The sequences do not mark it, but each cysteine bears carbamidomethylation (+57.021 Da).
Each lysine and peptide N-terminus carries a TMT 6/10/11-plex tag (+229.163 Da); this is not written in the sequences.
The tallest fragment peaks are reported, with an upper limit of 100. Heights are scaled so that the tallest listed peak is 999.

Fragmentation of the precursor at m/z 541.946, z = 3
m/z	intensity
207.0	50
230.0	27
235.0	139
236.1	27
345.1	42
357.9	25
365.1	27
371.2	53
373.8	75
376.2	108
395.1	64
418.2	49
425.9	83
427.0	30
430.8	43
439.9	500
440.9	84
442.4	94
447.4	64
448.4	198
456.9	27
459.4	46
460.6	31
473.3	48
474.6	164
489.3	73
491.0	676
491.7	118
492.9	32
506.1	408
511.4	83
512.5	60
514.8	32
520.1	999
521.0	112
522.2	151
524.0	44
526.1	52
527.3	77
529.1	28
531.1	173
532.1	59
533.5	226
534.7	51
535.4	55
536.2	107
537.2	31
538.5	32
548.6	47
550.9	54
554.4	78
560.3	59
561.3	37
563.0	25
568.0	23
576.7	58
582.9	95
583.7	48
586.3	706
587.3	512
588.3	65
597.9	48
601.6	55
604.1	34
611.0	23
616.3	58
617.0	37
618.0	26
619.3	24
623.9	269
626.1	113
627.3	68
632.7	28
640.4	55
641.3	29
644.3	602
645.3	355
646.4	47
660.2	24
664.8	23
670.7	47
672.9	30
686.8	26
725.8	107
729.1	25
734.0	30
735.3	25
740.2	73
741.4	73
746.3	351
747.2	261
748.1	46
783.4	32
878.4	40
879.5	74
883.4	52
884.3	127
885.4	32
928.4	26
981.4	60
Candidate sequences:
1. DVSIPHCPAGWR	secure, 99%
Formula: C69[13C]4H111N20[15N]O19S; Calculated mass: 1622.8190 Da; Share of listed intensity explained: 43%; Cleavages seen: 9 of 11; Taxon: Homo sapiens; Order not shown by the fragments: V2-S3, G10-W11
Assignments:
ion	m/z
b1+	345.1
y3+	418.2
b6++	439.9
y7++	442.4
y4+	489.3
y8++	491.0
b7++	520.1
b3+	531.1
b3+ M+1	532.1
p-H2O+++	536.2
y5+	586.3
b4+	644.3
b11++	725.8
b5+	741.4
y6+	746.3
b6+	878.4
y7+	883.4

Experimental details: The sample analysed here came from Homo sapiens. Protease: trypsin. These are CID spectra acquired on Orbitrap Fusion. MS2 resolution: low (0.5 m/z tolerance).